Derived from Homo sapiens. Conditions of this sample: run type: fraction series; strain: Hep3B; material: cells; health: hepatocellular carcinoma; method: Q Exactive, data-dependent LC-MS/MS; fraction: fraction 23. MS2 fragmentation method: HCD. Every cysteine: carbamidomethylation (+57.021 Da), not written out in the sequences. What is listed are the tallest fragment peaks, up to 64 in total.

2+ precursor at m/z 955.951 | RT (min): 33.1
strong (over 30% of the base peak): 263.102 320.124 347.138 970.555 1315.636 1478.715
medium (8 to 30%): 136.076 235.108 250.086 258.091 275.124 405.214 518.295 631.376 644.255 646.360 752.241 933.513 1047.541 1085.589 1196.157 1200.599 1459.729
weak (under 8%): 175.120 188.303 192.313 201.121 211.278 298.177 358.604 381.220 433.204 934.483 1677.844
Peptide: DFGIYDDDPEIITLER
Probability correct: 0.99
Mods: none | Share of listed intensity explained: 69% | Bond coverage: 10 of 15 | Protein: DnaJ homolog subfamily C member 10 (DNAJC10, Q8IXB1) | Protein positions: 121-136 | Organism: Homo sapiens | Observed mass: 1909.887 Da
Fragment assignments: 136.076 Y immonium, 175.120 y1+, 235.108 a2+, 263.102 b2+, 320.124 b3+, 405.214 a4+, 433.204 b4+, 518.295 y4+, 631.376 y5+, 970.555 y8+, 1085.589 y9+, 1200.599 y10+, 1315.636 y11+, 1478.715 y12+